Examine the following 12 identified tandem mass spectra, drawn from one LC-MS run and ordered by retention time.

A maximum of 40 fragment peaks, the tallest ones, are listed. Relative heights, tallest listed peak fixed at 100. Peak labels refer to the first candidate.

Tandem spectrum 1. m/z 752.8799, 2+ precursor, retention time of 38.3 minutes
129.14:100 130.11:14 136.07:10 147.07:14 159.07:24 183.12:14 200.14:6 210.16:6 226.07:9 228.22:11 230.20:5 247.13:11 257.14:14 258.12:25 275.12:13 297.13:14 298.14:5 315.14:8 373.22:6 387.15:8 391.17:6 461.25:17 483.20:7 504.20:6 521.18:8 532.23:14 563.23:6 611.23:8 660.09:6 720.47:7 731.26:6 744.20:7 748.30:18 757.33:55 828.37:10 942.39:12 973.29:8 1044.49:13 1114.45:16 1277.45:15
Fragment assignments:
129.14	y1-18
136.07	Imm-Y
147.07	y1
159.07	Imm-W
200.14	a2
210.16	b2-18
228.22	b2
257.14	y2-18
258.12	y2-17
275.12	y2
373.22	b3-18
391.17	b3
461.25	y3
532.23	y4
563.23	b5
731.26	b7-17
748.30	b7
757.33	y6
828.37	y7
942.39	y8
973.29	b9
1044.49	b10
1114.45	y10
1277.45	y11
Top candidate: KVYGDNAPQAWQK (99%)
Formula: C68H101N19O20; Precursor mass error: -1.2 ppm

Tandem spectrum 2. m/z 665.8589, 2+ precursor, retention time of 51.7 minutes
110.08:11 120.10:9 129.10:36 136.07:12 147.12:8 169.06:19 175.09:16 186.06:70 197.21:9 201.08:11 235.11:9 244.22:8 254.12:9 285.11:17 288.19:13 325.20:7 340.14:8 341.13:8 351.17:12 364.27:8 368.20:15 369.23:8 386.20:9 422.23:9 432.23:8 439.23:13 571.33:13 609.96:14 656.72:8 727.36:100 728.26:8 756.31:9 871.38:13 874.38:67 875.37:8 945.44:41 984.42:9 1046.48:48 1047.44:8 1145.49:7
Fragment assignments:
120.10	Imm-F
169.06	b2-17
175.09	y1
186.06	b2
285.11	b3
364.27	y6^2
368.20	b4-18
386.20	b4
432.23	y3
439.23	b5-18
656.72	p-18^2
727.36	y6
728.26	y6 isotope
874.38	y7
875.37	y7 isotope
945.44	y8
1046.48	y9
1047.44	y9 isotope
1145.49	y10
Top candidate: ANVTAFPVVQER (99%)
Formula: C59H95N17O18; Precursor mass error: -0.6 ppm

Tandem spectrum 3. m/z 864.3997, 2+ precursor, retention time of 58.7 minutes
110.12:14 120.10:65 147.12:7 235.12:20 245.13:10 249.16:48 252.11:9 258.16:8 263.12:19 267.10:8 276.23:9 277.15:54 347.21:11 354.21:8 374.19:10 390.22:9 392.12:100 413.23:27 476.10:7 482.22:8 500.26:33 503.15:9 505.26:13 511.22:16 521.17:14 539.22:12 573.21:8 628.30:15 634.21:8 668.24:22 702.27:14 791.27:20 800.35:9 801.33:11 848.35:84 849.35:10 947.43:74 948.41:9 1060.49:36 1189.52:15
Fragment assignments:
110.12	Imm-H
147.12	y1
249.16	a2
258.16	y2-18
276.23	y2
277.15	b2
374.19	b3-18
392.12	b3
413.23	y3
482.22	y4-18
500.26	y4
511.22	a4
521.17	b4-18
539.22	b4
628.30	y5
668.24	b5
791.27	y6
848.35	y7
849.35	y7 isotope
947.43	y8
948.41	y8 isotope
1060.49	y9
1189.52	y10
Top candidate: FEDFEIVGYQSHEK (99%)
Formula: C79H110N18O26; Precursor mass error: +0.6 ppm; Species: Salmonella phage

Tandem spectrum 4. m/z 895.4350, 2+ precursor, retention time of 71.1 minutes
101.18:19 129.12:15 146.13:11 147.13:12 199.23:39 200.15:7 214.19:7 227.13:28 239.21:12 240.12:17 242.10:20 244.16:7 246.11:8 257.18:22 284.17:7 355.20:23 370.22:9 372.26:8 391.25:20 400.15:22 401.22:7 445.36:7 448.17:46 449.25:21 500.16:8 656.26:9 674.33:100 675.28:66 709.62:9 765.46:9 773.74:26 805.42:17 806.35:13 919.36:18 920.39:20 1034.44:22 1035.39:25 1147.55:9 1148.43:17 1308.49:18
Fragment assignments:
129.12	y1-18
147.13	y1
199.23	a2
227.13	b2
355.20	b3
391.25	y3
448.17	y4
656.26	y6-18
674.33	y6
805.42	y7
919.36	y8
1034.44	y9
1147.55	y10
Top candidate: ILQQC(+57.02)LDNMPEGPFK (99%)
Formula: C78H124N20O24S2; Precursor mass error: +0.9 ppm

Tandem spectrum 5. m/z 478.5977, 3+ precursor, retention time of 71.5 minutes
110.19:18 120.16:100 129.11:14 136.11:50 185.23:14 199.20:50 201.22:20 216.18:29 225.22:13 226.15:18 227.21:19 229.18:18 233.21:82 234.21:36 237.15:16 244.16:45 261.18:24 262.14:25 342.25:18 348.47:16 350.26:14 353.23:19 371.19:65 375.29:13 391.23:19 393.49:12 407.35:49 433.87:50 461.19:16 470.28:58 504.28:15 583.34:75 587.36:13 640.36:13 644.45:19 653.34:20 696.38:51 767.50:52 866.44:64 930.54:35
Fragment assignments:
110.19	Imm-H
120.16	Imm-F
129.11	y1-18
136.11	Imm-Y
216.18	y2-18
233.21	a2
261.18	b2
353.23	y3-18
371.19	y3
375.29	b3 or y7-18^2
470.28	y4
504.28	b4
583.34	y5
587.36	y10^2
644.45	b11^2
696.38	y6
767.50	y7
930.54	y8
Top candidate: LFNEYALLVHSK (99%)
Formula: C68H104N16O18; Precursor mass error: -0.1 ppm

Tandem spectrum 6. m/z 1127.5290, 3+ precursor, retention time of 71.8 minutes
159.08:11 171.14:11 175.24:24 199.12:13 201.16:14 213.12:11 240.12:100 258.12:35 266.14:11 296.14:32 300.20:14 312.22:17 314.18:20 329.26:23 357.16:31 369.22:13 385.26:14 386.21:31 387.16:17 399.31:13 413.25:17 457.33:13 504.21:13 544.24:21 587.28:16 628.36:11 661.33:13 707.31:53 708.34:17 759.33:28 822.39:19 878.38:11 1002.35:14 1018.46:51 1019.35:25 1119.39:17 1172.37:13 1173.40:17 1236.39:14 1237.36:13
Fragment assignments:
159.08	b2
175.24	y1
240.12	b3-18
258.12	b3
357.16	b4
369.22	y3-17
386.21	y3
457.33	y4
504.21	b5
544.24	y5
587.28	b6-18
707.31	y6
708.34	y6 isotope
822.39	y7
1002.35	y19^2
1018.46	y9
1019.35	y9 isotope
1119.39	y10
Top candidate: ASVVFTDSFNTAHQPGSTLGDETPVDYSAPNR (90%)
Formula: C146H218N40O53; Precursor mass error: +1.7 ppm; Species: Salmonella phage

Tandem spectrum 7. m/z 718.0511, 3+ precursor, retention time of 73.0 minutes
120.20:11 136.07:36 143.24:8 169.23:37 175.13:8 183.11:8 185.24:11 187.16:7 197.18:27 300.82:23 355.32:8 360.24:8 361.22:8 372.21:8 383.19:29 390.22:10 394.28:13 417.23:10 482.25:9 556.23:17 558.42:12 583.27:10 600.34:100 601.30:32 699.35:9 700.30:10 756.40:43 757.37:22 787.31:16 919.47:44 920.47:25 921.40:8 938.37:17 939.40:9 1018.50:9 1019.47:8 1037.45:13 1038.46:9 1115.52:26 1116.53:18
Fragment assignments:
136.07	Imm-Y
175.13	y1
185.24	b2
300.82	y5^2
372.21	y3-18
390.22	y3
556.23	b5
558.42	y10^2
583.27	y5-17
600.34	y5
601.30	y5 isotope
699.35	y6
756.40	y7
757.37	y7 isotope
919.47	y8
938.37	b9
939.40	b9 isotope
1018.50	y9
1037.45	b10
1038.46	b10 isotope
1115.52	y10
1116.53	y10 isotope
Top candidate: LAQENPGIDVPVYGVPINTR (99%)
Formula: C96H154N26O30; Precursor mass error: -0.4 ppm

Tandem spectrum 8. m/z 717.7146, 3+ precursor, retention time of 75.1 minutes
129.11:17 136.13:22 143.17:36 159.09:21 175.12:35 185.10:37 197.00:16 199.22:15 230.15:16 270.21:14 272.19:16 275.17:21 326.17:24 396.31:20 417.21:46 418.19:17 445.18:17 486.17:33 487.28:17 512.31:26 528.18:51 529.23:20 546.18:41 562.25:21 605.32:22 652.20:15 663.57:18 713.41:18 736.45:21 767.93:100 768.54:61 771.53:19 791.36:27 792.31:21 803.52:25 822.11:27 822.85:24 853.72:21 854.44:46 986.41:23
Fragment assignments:
136.13	Imm-Y
175.12	y1
272.19	y2-18
275.17	b2
445.18	b4
486.17	y4
512.31	b10-18^2 or y13^3
528.18	b5-18
546.18	b5
605.32	y10^2
713.41	y6
767.93	y13^2
803.52	y14^2
854.44	y15^2
Top candidate: (-17.03)-QYGITAPIDVHLM(+15.99)VKPVDR (99%)
Formula: C97H155N25O28S; Precursor mass error: +1.2 ppm

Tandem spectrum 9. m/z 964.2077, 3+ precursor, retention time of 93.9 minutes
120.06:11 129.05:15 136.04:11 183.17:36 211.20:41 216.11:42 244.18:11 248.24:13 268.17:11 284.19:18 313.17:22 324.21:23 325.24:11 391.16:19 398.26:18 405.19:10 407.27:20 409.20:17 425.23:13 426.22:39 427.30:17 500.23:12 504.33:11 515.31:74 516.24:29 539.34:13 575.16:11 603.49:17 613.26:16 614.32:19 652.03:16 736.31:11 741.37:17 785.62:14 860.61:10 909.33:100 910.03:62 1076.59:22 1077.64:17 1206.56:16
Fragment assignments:
120.06	Imm-F
129.05	y1-18
216.11	b2
248.24	y2
313.17	b3
398.26	a4
409.20	b4-17
426.22	b4
515.31	y5
516.24	y5 isotope
539.34	b5
614.32	y6
860.61	y16^2
909.33	y17^2
1076.59	y10
1077.64	y10 isotope
Top candidate: TNPLLTSFSLPPFSAIKPEHVVPAVTK (90%)
Formula: C136H216N32O37; Precursor mass error: +0.3 ppm

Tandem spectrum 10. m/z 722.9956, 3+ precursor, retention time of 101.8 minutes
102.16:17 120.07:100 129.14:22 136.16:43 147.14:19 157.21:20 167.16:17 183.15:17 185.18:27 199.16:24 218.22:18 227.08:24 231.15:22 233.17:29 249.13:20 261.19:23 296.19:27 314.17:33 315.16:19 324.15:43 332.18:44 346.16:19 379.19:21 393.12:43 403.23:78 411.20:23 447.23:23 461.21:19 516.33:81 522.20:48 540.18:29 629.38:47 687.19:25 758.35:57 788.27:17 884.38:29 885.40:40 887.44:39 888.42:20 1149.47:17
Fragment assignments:
120.07	Imm-F
129.14	y1-18
147.14	y1
199.16	a2
218.22	y2
227.08	b2
296.19	a3
314.17	y3-18
324.15	b3
332.18	y3
393.12	b4-18
403.23	y4
411.20	b4
516.33	y5
522.20	b5-18
540.18	b5
629.38	y6
687.19	b6
758.35	y7
788.27	b7
887.44	y8
888.42	y8 isotope
1149.47	y10
Top candidate: (-17.03)-QDPSEFTTEDFEEIIANAK (99%)
Formula: C95H139N21O37; Precursor mass error: +0.4 ppm; Species: Salmonella phage

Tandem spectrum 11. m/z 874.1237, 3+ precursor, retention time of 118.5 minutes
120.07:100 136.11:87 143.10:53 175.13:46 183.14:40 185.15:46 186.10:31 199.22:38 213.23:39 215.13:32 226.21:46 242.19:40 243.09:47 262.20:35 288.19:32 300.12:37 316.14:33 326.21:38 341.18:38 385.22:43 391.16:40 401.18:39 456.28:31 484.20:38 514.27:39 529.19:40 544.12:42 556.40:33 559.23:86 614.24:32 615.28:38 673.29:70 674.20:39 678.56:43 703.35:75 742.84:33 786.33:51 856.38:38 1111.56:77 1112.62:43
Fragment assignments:
120.07	Imm-F
175.13	y1
215.13	a2
243.09	b2
288.19	y2
529.19	y4
556.40	y10^2
673.29	y6
674.20	y6 isotope
786.33	y7
1111.56	y10
1112.62	y10 isotope
Top candidate: NQFGGWNLSLFSASPDLLGSLQLR (90%)
Formula: C119H182N32O35; Precursor mass error: +1.8 ppm

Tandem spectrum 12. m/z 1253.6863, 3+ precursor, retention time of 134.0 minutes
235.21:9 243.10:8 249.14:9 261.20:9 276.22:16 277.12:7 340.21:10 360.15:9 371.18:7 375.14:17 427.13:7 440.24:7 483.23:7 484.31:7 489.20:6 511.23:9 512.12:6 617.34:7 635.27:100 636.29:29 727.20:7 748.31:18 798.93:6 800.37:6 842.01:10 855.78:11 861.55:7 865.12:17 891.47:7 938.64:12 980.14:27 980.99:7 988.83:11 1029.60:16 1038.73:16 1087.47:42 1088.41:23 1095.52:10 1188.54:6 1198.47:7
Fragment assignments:
249.14	a2
276.22	y2
375.14	y3
483.23	a4
511.23	b4
617.34	y5-18
635.27	y5
636.29	y5 isotope
748.31	y6
861.55	y7
865.12	b15^2
938.64	b16^2
980.14	b17-18^2
988.83	b17^2
1029.60	b9
1038.73	b18^2
1087.47	y9
1088.41	y9 isotope
1095.52	b19^2
1198.47	y10-17
Top candidate: IYPHPPKPVQDIETLFTVLLNQQPELLPYVEK (90%)
Formula: C178H276N40O49; Precursor mass error: +1.0 ppm; Species: Salmonella phage

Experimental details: The sample originates from Salmonella phage SPN3US. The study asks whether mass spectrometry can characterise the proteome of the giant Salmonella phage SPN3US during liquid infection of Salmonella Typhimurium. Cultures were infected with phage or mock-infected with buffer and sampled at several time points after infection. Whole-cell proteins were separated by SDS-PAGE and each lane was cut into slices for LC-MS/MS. Conditions of this sample: material: cells; medium: M9CA medium with glucose. The enzyme used for digestion was trypsin. Run on Orbitrap Fusion Lumos. The fragment scans are low resolution (about ±0.5 m/z).